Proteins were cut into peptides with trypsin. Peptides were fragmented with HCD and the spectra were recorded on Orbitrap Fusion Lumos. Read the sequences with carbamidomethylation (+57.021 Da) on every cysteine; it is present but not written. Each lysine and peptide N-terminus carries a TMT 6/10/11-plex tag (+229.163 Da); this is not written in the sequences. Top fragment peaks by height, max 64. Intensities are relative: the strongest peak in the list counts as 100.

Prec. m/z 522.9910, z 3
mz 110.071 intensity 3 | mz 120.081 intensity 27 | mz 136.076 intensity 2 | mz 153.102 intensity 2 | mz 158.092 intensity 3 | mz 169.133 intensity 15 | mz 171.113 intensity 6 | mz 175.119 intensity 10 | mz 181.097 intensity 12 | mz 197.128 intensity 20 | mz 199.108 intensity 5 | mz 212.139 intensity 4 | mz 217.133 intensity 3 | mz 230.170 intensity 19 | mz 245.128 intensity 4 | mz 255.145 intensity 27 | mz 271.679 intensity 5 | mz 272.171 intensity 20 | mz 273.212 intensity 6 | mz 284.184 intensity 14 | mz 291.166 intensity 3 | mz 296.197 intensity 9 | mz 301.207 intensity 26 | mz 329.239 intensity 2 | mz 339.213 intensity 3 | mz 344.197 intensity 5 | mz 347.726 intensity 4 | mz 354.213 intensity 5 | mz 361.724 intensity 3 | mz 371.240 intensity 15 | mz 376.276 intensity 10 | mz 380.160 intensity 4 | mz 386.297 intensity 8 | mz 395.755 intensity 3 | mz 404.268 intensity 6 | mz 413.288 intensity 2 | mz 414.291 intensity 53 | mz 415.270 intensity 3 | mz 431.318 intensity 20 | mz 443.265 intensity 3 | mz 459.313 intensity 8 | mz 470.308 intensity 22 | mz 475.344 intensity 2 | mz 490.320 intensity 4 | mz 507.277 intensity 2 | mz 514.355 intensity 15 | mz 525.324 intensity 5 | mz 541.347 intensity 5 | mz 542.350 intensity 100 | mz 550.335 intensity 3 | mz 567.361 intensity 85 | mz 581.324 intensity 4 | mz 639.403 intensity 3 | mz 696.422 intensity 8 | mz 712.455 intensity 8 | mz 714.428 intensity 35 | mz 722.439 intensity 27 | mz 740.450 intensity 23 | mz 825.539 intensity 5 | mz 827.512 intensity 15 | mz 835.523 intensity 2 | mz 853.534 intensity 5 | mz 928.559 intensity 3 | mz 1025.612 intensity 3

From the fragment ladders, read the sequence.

Taking the precursor at m/z 522.9910 with its charge of 3+, we get a neutral mass of 1565.951 Da.

y ladder as read from the C-terminus, with water plus a proton (19.018) as the base:
y1 175.119: +156.101 = R
y2 272.171: +97.052 = P
y3 371.240: +99.069 = V
y4 470.308: +99.068 = V
y5 567.361: +97.053 = P
y6 714.428: +147.067 = F
y7 827.512: +113.084 = L/I
y8 928.559: +101.047 = T
y9 1025.612: +97.053 = P
From the final y ion to the full peptide (MH+): 541.35 = perhaps R + R, after taking off the terminal +229.16

b-ion ladder, read starting at the N-terminus, from a single proton (1.007):
b1 301.207: +300.200 = A with the terminal +229.16
b2 414.291: +113.084 = L/I
b3 542.350: +128.059 = Q
b4 639.403: +97.053 = P
b5 740.450: +101.047 = T
b6 853.534: +113.084 = L/I

Assigned peptide ALQPTIFPVVPR, theoretical mass 1565.950 Da. The mass differences alone cannot distinguish L from I.

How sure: 0.99
Peaks accounted for:
imm. F: 120.081
y1-NH3: 158.092
int. PV-CO: 169.133
int. PT-CO: 171.113
y1: 175.119
int. PT-H2O: 181.097
int. PV: 197.128
int. PT: 199.108
int. FP-CO: 217.133
whole tag: 230.170
int. FP: 245.128
y2-NH3: 255.145
y2: 272.171
a1: 273.212
y5^2: 284.184
int. PVV: 296.197
b1: 301.207
int. FPV: 344.197
y3-NH3: 354.213
y3: 371.240
a2: 386.297
b2: 414.291
int. FPVV: 443.265
y4: 470.308
a3: 514.355
b3-NH3: 525.324
b3: 542.350
y5-NH3: 550.335
y5: 567.361
b4: 639.403
a5: 712.455
y6: 714.428
b5-H2O: 722.439
b5: 740.450
a6: 825.539
y7: 827.512
b6-H2O: 835.523
b6: 853.534
y8: 928.559
y9: 1025.612